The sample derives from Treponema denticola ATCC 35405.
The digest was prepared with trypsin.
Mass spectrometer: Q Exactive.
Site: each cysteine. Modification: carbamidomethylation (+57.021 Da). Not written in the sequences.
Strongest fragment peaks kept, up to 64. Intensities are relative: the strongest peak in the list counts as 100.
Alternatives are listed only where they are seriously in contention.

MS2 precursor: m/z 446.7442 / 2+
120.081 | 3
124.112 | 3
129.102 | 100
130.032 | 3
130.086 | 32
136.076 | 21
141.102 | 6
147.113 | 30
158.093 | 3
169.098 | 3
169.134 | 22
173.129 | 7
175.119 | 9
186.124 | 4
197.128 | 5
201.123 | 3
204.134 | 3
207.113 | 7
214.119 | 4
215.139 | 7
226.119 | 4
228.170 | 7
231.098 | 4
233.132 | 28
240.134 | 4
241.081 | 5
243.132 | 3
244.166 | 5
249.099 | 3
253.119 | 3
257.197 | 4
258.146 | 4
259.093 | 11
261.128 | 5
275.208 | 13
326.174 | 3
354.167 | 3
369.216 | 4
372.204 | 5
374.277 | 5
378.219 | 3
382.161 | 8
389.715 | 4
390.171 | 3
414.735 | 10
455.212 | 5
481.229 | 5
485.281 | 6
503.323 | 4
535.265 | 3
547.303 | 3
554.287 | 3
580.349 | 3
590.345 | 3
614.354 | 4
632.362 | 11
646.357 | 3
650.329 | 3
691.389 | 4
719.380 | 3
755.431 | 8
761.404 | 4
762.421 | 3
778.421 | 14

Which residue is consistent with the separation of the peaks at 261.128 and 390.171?
Spacing 129.043 -> glutamate (E), residue mass 129.043.

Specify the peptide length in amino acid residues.
It contains 7 residues.

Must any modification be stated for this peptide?
Yes. Modification(s): oxidation on M1.

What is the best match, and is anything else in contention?
M(+15.99)IEEVKK
Confidence in the match: very high, 99%
Alternative assignments: none

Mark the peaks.
147.11: y1, 275.21: y2, 374.28: y3, 503.32: y4, 632.36: y5, 261.13: b2, 390.17: b3, 129.10: y1-H2O, 130.09: y1-NH3, 257.20: y2-H2O, 614.35: y5-H2O, 197.13: b2-CH4SO, 326.17: b3-CH4SO, 455.21: b4-CH4SO, 554.29: b5-CH4SO, 233.13: a2